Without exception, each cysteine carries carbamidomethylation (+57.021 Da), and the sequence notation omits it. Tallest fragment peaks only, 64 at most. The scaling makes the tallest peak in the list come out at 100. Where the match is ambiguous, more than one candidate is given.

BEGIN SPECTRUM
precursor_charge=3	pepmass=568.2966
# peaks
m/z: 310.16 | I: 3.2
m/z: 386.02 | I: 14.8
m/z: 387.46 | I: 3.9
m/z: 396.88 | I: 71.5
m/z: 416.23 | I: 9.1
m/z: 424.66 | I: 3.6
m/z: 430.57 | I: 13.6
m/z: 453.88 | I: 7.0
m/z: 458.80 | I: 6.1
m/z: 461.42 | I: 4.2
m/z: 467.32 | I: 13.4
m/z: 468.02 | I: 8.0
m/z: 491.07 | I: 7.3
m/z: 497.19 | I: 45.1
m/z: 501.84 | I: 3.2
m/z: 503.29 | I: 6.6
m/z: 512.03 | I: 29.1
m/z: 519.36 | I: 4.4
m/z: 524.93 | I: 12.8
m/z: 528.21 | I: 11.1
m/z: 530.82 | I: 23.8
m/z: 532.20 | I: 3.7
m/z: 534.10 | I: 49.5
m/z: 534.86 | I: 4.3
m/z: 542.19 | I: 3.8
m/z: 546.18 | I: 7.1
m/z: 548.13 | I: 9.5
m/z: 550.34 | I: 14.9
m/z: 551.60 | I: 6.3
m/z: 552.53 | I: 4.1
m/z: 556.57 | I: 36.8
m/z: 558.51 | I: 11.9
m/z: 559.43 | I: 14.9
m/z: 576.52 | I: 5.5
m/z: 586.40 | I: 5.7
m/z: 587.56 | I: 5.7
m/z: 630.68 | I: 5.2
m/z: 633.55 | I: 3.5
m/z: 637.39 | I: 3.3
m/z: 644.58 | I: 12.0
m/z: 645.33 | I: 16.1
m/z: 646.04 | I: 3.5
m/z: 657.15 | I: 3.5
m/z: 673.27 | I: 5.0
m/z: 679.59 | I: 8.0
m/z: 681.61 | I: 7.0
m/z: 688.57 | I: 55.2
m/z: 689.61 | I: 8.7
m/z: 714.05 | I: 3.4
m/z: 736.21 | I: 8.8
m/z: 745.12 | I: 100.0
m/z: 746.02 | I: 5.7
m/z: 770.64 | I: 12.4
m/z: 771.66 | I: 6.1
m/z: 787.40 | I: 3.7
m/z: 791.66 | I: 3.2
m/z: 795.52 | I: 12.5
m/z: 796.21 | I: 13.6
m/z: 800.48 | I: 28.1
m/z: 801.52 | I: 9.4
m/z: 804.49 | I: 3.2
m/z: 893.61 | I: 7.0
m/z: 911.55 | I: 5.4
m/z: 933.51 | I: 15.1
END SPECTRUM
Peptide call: LTLSHETEPSGIGALR plus a sodium ion in place of a proton (+21.982 Da), site not determined
How sure: 90%
Protein match: Carbohydrate-binding module family 50 protein (M408DRAFT_236138, A0A0C2X035) | Position in protein: 195-210 | Taxon: Serendipita vermifera
Labelled peaks: 416.23 (y_4), 586.40 (y_6), 770.64 (y_8), 386.02 (y_8²⁺), 461.42 (y_9²⁺), 512.03 (y_10²⁺), 576.52 (y_11²⁺), 430.57 (y_12³⁺), 688.57 (y_13²⁺), 745.12 (y_14²⁺), 497.19 (y_14³⁺), 795.52 (y_15²⁺), 530.82 (y_15³⁺), 933.51 (b_8), 467.32 (b_8²⁺), 559.43 (b_10²⁺), 550.34 (b_10-H2O²⁺), 771.66 (y_8 M+1)

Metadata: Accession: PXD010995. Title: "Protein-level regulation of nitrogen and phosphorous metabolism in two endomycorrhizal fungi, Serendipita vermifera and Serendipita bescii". Source organism: Serendipita vermifera MAFF 305830. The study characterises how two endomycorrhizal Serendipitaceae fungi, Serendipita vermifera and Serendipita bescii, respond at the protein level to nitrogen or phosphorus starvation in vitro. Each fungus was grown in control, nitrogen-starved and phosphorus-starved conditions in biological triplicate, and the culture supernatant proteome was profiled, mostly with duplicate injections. Experimental condition: method: 2D LC-MS/MS, LTQ Orbitrap. The digestion used trypsin. MS2 resolution: low (0.5 m/z tolerance).